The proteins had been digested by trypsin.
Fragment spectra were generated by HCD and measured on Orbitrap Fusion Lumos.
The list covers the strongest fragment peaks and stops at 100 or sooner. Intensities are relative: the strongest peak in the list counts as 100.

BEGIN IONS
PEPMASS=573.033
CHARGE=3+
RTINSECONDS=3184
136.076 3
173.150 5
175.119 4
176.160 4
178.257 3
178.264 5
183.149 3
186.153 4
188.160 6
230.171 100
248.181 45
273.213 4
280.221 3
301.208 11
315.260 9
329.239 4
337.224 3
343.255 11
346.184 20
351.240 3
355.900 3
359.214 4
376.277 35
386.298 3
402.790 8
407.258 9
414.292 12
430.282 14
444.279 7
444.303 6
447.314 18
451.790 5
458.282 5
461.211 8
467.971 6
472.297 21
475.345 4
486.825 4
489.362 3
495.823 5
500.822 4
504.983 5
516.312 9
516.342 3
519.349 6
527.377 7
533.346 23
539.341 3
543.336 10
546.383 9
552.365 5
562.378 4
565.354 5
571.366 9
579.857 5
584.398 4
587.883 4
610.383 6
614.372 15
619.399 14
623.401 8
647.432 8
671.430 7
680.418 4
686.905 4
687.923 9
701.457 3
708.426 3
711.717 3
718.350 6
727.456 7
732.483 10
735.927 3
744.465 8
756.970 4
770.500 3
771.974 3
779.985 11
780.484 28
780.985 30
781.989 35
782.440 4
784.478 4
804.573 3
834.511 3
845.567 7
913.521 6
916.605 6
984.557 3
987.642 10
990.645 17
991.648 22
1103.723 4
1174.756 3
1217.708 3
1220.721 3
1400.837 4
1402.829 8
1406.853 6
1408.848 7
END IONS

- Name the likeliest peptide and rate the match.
  (+229.16)-LEAALGEAK(+229.16)K(+229.16)
Confidence: 0.99

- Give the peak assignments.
  230.171: whole tag
315.260: a1
343.255: b1
376.277: y1
402.790: y3(2+)
444.303: a2
472.297: b2
495.823: y5(2+)
543.336: b3
552.365: y6(2+)
587.883: y7(2+)
614.372: b4
623.401: y8(2+)
687.923: y9(2+)
727.456: b5
784.478: b6
804.573: y3
913.521: b7
984.557: b8
990.645: y5
1103.723: y6
1174.756: y7

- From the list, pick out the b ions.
  b1, b2, b3, b4, b5, b6, b7 and b8.